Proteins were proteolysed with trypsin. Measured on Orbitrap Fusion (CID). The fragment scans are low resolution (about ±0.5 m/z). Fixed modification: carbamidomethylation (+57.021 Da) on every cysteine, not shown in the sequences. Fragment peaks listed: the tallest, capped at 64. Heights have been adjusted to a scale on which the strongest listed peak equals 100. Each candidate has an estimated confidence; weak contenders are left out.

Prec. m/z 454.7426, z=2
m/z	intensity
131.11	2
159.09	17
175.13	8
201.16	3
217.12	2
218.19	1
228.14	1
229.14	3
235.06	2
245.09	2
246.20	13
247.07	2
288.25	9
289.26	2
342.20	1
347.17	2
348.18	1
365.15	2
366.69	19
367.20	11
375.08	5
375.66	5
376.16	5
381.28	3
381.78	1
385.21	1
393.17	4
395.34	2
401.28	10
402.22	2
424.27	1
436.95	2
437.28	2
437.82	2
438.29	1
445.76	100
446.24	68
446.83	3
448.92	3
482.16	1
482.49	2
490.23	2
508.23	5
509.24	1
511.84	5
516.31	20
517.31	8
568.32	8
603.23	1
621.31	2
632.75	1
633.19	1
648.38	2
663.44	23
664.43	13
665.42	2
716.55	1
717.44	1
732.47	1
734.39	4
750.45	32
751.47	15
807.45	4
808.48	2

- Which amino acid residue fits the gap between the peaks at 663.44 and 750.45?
  Subtraction gives 87.01, which matches the residue mass of serine (S) (87.03).

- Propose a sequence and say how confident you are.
  TGSFDLLR
Probability correct: 99%

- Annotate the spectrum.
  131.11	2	a2
159.09	17	b2
175.13	8	y1
201.16	3	?
217.12	2	?
218.19	1	?
228.14	1	?
229.14	3	b3-17
235.06	2	?
245.09	2	?
246.20	13	b3
247.07	2	?
288.25	9	y2
289.26	2	?
342.20	1	?
347.17	2	?
348.18	1	?
365.15	2	a4
366.69	19	y6-18(2+)
367.20	11	?
375.08	5	b4-18
375.66	5	y6(2+)
376.16	5	?
381.28	3	?
381.78	1	?
385.21	1	?
393.17	4	b4
395.34	2	?
401.28	10	y3
402.22	2	y3 isotope
424.27	1	?
436.95	2	?
437.28	2	?
437.82	2	?
438.29	1	?
445.76	100	prec-18(2+)
446.24	68	?
446.83	3	?
448.92	3	?
482.16	1	?
482.49	2	?
490.23	2	?
508.23	5	b5
509.24	1	b5 isotope
511.84	5	?
516.31	20	y4
517.31	8	y4 isotope
568.32	8	?
603.23	1	?
621.31	2	?
632.75	1	?
633.19	1	?
648.38	2	?
663.44	23	y5
664.43	13	y5 isotope
665.42	2	?
716.55	1	?
717.44	1	?
732.47	1	?
734.39	4	b7
750.45	32	y6
751.47	15	y6 isotope
807.45	4	y7
808.48	2	y7 isotope

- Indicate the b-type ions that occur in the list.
  b2, b3, b4, b5 and b7.

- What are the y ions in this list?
  y1, y2, y3, y4, y5, y6 and y7.

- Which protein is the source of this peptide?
  Zeta-carotene desaturase, chloroplastic/chromoplastic (AB1Y20_017035, A0AB34IC97), residues 141 to 148.